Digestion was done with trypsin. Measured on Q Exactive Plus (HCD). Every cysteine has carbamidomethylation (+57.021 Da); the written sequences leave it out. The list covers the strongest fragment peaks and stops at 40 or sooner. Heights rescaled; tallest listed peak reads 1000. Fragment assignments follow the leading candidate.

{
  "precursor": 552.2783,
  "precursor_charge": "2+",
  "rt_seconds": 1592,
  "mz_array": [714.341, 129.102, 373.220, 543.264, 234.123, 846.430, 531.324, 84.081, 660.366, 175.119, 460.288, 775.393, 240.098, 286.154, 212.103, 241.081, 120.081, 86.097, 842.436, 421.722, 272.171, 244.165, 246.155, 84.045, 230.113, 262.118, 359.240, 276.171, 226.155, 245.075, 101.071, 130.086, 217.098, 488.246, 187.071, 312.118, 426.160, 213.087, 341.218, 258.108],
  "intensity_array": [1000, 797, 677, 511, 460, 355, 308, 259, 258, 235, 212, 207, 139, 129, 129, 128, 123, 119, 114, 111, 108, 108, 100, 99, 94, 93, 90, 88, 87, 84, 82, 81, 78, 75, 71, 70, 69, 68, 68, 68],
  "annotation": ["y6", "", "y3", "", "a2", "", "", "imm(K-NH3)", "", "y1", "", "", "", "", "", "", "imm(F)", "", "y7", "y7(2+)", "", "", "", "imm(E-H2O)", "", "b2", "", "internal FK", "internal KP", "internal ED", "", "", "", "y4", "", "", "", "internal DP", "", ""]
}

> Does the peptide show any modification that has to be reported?
None.

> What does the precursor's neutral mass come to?
1102.542 Da, obtained as 2 × (m/z − 1.00728).

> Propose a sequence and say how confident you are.
NFKPEDPTR
Estimated confidence: very high
Alternatives: none close